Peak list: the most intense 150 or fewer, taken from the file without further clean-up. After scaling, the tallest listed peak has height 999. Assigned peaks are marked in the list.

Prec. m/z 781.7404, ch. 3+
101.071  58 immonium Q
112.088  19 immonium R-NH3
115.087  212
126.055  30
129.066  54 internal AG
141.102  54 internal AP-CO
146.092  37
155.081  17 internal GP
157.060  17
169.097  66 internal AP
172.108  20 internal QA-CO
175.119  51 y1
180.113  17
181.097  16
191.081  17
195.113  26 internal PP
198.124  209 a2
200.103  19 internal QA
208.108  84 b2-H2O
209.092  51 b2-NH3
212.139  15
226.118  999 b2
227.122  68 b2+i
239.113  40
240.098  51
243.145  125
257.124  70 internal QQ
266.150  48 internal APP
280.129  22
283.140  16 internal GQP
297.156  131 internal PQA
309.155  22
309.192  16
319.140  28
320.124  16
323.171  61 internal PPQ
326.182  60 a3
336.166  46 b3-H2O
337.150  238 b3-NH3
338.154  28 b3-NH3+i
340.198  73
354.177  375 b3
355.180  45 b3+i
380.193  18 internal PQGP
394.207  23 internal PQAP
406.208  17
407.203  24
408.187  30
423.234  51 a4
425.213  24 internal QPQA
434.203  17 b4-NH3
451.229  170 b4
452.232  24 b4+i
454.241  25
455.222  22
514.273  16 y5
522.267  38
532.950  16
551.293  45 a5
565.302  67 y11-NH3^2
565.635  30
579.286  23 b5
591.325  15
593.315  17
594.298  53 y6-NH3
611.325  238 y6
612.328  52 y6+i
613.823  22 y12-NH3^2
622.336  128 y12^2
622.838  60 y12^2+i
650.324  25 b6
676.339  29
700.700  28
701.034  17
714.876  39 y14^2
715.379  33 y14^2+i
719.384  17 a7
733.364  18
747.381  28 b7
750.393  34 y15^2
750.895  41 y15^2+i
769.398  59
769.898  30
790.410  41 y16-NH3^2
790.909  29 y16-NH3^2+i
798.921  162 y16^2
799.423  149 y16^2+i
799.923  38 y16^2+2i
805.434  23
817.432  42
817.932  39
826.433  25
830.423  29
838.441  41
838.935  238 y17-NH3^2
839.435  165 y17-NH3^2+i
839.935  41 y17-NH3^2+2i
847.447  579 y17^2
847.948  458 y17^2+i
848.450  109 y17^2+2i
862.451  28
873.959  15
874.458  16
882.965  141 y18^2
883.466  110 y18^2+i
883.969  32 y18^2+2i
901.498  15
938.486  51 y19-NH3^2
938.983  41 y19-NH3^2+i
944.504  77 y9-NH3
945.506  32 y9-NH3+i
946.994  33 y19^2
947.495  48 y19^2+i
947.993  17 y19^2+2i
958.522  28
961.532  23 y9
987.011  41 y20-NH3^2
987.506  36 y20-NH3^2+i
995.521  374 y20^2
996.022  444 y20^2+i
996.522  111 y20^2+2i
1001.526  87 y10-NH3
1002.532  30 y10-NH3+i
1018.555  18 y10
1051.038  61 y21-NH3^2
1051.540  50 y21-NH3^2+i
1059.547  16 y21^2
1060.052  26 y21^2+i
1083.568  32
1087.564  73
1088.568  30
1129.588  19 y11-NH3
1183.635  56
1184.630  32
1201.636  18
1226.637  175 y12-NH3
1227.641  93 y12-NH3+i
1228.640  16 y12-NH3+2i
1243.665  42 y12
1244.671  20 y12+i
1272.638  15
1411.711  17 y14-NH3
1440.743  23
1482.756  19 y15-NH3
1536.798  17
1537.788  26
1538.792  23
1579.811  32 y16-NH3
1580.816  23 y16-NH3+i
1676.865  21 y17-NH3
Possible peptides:
1. PQQPQAPPAGQPQGPPRPPQGGR	0.99
Mods: none
Chemical formula: C101H159N35O30
Theoretical neutral mass: 2342.1992 Da
Intensity explained: 82%
Bond coverage: 14 of 22
Residues whose order the peaks leave open: P1-Q2, G10-Q11, P12-Q13, P15-R17, P19-G22

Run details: Derived from Homo sapiens. Sample details: material: induced sputum supernatant. The data were collected using HCD fragmentation.